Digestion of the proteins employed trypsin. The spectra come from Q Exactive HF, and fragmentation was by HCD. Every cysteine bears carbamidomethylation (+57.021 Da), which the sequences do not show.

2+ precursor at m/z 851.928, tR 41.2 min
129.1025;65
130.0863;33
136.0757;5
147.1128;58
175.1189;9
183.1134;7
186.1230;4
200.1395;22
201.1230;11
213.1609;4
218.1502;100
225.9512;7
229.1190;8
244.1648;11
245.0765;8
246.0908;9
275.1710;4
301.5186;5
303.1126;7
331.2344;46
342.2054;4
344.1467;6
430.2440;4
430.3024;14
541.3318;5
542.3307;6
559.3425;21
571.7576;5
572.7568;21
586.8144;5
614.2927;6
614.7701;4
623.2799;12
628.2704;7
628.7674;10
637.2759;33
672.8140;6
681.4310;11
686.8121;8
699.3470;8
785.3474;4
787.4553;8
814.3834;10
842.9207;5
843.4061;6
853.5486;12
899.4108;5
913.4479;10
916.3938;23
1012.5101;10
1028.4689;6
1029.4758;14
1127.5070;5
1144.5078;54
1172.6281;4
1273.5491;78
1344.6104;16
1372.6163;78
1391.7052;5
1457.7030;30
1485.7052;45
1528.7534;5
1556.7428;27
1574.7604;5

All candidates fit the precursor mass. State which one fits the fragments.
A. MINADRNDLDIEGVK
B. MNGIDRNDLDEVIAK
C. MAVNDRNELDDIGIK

B

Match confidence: firm
Matched peaks: y1 at 147.1128, y2 at 218.1502, y3 at 331.2344, y4 at 430.3024, y5 at 559.3425, y7 at 787.4553, y10 at 1172.6281, y10(2+) at 586.8144, b2 at 246.0908, b3 at 303.1126, b8 at 916.3938, b9 at 1029.4758, b10 at 1144.5078, b10(2+) at 572.7568, b11 at 1273.5491, b11(2+) at 637.2759, b12 at 1372.6163, b12(2+) at 686.8121, b13 at 1485.7052, b14 at 1556.7428, y1-18 at 129.1025, y1-17 at 130.0863, y2-18 at 200.1395, y2-17 at 201.1230, y5-18 at 541.3318, b11-18(2+) at 628.2704, b11-17(2+) at 628.7674, a13 at 1457.7030, precursor-18(2+) at 842.9207, precursor-17(2+) at 843.4061, VI internal at 213.1609, ID internal at 229.1190, DE internal at 245.0765, EVI internal at 342.2054, DLD internal at 344.1467